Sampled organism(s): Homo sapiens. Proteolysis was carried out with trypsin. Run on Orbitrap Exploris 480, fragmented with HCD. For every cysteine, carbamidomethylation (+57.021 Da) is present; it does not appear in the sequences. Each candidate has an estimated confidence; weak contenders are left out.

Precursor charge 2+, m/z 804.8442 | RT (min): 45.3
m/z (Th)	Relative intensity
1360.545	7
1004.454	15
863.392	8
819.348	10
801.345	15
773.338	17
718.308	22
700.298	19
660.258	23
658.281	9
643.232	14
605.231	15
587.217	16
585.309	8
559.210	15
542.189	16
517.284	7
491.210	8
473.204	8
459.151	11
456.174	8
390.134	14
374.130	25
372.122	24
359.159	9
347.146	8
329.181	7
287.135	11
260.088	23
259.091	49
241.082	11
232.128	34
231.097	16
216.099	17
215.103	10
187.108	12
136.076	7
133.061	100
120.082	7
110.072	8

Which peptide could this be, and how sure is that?
EEMSQLTGQNSGDVN (0.99)

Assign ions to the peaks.
133.061 [y1] | 215.103 [y2-NH3] | 216.099 [int(SQ)] | 231.097 [a2] | 232.128 [y2] | 241.082 [b2-H2O] | 259.091 [b2] | 260.088 [int(SGD)] | 287.135 [int(TGQ)] | 329.181 [int(SQL)] | 359.159 [int(SGDV)] | 372.122 [b3-H2O] | 374.130 [int(NSGD)] | 390.134 [b3] | 459.151 [b4-H2O] | 473.204 [y5-H2O] | 491.210 [y5] | 587.217 [b5-H2O] | 605.231 [b5] | 700.298 [b6-H2O] | 718.308 [b6] | 801.345 [b7-H2O] | 819.348 [b7] | 1004.454 [b9] | 1360.545 [b13-NH3]

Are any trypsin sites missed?
No missed sites.

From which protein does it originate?
Keratin, type I cytoskeletal 9 (KRT9, P35527), residues 294 to 308.

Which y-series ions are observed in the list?
y1, y2 and y5.

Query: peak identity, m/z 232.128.
m/z 232.128 is identified as y2, representing the last 2 residues (VN), charge 1+.